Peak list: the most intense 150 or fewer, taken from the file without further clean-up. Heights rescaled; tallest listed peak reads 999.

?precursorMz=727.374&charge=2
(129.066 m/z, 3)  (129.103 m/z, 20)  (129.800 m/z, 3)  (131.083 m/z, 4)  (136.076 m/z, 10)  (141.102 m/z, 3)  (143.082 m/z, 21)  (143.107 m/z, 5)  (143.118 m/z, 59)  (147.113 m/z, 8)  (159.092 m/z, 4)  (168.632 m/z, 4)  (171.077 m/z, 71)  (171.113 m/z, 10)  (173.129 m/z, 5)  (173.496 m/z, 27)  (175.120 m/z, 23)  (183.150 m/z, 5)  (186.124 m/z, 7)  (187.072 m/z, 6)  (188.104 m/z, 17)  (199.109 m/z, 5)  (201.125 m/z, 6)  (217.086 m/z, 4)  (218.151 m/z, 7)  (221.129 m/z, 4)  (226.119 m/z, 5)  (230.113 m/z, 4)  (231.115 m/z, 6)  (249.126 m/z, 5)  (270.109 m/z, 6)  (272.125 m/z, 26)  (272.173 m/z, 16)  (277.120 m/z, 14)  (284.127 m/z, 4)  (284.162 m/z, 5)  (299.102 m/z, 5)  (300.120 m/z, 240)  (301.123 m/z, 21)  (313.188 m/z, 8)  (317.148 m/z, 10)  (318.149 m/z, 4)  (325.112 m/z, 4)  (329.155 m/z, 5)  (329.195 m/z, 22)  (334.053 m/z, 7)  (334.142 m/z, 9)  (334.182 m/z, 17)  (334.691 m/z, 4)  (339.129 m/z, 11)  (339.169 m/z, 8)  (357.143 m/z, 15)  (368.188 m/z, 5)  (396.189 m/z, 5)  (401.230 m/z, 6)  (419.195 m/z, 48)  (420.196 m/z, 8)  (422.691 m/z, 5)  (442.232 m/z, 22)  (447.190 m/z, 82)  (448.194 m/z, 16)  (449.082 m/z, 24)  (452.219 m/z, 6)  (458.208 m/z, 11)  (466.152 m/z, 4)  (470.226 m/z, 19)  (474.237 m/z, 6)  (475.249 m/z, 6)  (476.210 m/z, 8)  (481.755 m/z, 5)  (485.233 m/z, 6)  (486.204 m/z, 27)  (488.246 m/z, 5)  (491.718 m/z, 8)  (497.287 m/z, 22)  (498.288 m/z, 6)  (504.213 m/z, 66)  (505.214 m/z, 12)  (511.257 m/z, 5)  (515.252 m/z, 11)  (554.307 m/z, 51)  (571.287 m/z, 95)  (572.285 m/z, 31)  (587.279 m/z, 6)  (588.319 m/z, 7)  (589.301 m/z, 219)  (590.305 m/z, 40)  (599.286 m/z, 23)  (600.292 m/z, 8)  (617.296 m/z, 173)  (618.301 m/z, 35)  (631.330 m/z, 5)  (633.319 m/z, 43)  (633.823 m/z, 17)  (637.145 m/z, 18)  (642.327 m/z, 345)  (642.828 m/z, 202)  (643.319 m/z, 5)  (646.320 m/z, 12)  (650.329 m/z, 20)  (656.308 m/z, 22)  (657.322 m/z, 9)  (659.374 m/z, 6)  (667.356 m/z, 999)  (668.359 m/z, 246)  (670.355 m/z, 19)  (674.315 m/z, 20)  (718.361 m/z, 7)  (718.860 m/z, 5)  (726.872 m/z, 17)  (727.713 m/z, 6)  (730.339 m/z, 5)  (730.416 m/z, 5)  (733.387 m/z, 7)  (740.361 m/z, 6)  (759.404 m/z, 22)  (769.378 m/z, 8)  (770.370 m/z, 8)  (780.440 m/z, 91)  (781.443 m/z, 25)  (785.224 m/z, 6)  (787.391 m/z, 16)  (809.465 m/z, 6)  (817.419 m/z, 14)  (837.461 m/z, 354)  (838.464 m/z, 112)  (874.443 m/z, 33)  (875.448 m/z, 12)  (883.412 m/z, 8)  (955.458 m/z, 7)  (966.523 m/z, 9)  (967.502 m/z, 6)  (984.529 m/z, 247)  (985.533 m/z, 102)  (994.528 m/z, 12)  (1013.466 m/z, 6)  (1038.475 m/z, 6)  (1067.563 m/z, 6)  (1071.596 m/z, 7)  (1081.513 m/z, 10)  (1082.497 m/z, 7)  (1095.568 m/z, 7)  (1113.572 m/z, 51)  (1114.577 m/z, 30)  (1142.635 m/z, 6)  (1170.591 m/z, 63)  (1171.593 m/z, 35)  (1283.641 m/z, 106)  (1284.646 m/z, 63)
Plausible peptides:
#1 GIP(ox)GEFGLP(ox)GPAGPR (confidence 90%)
Mods: oxidation on P3 and oxidation on P9
Matched intensity: 83%
Backbone bonds with an ion: 12 of 14
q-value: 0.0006
Protein: Collagen type I alpha 2 chain (COL1A2, A0A8W4FM91)
Protein positions: 576-590
Taxon: Sus scrofa
Measured neutral mass: 1452.733 Da
Residues whose order the peaks leave open: G1-I2, P11-A12
Peaks accounted for: 667.356 = y(7), 837.461 = y(9), 642.327 = y(13)(2+), 984.529 = y(10), 668.359 = y(7)+i, 300.120 = int(P(ox)GE), 589.301 = a(6), 642.828 = y(13)(2+)+i, 617.296 = b(6), 838.464 = y(9)+i, 1283.641 = y(13), 985.533 = y(10)+i, 780.440 = y(8), 447.190 = int(P(ox)GEF), 171.077 = int(P(ox)G), 504.213 = int(P(ox)GEFG), 1170.591 = y(12), 1284.646 = y(13)+i, 143.118 = a(2), 554.307 = y(6), 1113.572 = y(11), 633.319 = y(13)-H2O(2+), 590.305 = a(6)+i, 1171.593 = y(12)+i, 618.301 = b(6)+i, 1114.577 = y(11)+i, 781.443 = y(8)+i, 599.286 = b(6)-H2O, 175.120 = y(1), 656.308 = b(7)-H2O, 497.287 = y(5), 442.232 = a(5), 329.195 = y(3), 301.123 = int(P(ox)GE)+i, 143.082 = int(P(ox)G-CO), 674.315 = b(7), 650.329 = y(7)-NH3, 470.226 = b(5), 334.182 = y(7)(2+), 633.823 = y(13)-H2O(2+)+i, 448.194 = int(P(ox)GEF)+i, 272.173 = y(2), 277.120 = int(EF), 646.320 = a(7), 505.214 = int(P(ox)GEFG)+i, 171.113 = b(2), 334.142 = int(GEF), 339.169 = int(P(ox)GPA), 600.292 = b(6)-H2O+i, 1095.568 = y(11)-H2O, 187.072 = int(GE), 967.502 = y(10)-NH3, 452.219 = b(5)-H2O, 498.288 = y(5)+i, 226.119 = int(GPA), 284.162 = b(3), 396.189 = int(P(ox)GPAG), 249.126 = int(EF-CO), 129.066 = int(AG)

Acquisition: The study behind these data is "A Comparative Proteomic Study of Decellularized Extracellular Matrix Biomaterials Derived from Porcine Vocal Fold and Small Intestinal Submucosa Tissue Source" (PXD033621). Organism of origin: Sus scrofa. Conditions of this sample: material: vocal fold; treatment: decellularized. The proteins had been digested by trypsin. The instrument in this experiment was Orbitrap Fusion.